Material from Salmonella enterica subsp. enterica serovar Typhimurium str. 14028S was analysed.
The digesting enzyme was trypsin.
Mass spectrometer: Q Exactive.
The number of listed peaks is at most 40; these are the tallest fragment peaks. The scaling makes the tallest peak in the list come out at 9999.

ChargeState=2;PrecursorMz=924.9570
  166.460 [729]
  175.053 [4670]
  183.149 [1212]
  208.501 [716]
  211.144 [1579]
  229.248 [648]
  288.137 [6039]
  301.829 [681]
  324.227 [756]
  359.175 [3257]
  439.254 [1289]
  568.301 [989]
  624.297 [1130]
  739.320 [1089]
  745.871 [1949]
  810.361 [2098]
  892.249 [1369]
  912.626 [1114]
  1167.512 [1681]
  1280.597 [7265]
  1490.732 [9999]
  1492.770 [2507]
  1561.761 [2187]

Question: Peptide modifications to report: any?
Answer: Yes, report carbamylation on the N-terminus.

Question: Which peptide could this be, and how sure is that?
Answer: (carb)-MIAPILDEIADEYQGK
Estimated confidence: fairly high

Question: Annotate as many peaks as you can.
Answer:
175.053	b1
183.149	int PI-CO
211.144	int PI
288.137	b2
324.227	int PIL
359.175	b3
439.254	int PILD
624.297	y5
739.320	y6
745.871	y13²⁺
810.361	y7
1167.512	y10
1280.597	y11
1490.732	y13
1561.761	y14

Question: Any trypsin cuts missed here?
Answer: The peptide contains none.